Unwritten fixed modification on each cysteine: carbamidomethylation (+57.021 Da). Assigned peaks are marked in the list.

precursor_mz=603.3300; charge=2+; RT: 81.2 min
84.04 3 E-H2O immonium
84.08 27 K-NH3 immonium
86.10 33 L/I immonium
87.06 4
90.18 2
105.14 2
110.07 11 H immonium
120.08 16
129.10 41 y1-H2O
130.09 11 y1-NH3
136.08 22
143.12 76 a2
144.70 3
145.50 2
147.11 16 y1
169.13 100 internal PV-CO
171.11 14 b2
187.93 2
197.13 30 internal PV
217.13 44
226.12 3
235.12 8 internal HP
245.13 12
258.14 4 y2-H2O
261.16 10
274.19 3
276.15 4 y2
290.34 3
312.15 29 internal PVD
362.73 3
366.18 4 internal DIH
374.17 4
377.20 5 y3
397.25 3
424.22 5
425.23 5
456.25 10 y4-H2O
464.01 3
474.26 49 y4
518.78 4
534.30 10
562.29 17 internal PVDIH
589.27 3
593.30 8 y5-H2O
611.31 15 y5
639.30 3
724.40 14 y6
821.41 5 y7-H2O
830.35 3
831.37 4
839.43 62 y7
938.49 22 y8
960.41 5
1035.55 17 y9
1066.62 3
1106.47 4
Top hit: GIPVDIHPTEK 99%
Modified residues: none
Monoisotopic mass: 1204.6452 Da
Mass error: +0.2 ppm
Cleavages seen: 9 of 10
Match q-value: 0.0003
Protein match: DNA gyrase subunit B (gyrB, P55992)
Location: 75-85
Species: Helicobacter pylori

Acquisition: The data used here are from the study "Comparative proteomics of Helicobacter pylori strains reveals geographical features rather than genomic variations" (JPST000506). Proteins were digested with trypsin.